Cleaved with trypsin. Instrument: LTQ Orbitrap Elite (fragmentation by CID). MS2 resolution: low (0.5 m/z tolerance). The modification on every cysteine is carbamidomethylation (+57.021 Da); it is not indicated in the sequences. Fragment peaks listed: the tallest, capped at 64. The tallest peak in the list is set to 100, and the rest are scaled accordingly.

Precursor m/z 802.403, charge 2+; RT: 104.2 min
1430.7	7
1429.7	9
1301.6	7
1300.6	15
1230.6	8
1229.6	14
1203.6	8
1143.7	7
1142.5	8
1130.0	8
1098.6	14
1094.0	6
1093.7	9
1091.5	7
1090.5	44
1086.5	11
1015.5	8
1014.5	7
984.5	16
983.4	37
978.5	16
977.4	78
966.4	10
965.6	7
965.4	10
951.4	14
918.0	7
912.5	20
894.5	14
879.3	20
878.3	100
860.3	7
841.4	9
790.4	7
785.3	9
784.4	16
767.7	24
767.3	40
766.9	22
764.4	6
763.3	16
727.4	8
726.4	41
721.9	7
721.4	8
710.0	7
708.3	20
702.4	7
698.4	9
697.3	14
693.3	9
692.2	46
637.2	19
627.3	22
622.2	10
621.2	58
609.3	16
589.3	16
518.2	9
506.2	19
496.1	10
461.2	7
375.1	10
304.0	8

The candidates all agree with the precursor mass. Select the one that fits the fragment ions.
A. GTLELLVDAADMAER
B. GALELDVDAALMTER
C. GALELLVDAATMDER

A = GTLELLVDAADMAER. For the b and y ions, the match counts are 19 for A, 4 for B and 4 for C.

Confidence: near certain
Assigned peaks:
304.0  y2
375.1  y3
506.2  y4
621.2  y5
692.2  y6
763.3  y7
878.3  y8
977.4  y9
1090.5  y10
1203.6  y11
627.3  b6
726.4  b7
841.4  b8
912.5  b9
983.4  b10
1098.6  b11
1229.6  b12
1300.6  b13
1429.7  b14
860.3  y8-H2O
609.3  b6-H2O
708.3  b7-H2O
894.5  b9-H2O
965.6  b10-H2O
622.2  y5+i
693.3  y6+i
727.4  b7+i
764.4  y7+i
879.3  y8+i
978.5  y9+i
984.5  b10+i
1091.5  y10+i
1230.6  b12+i
1301.6  b13+i
1430.7  b14+i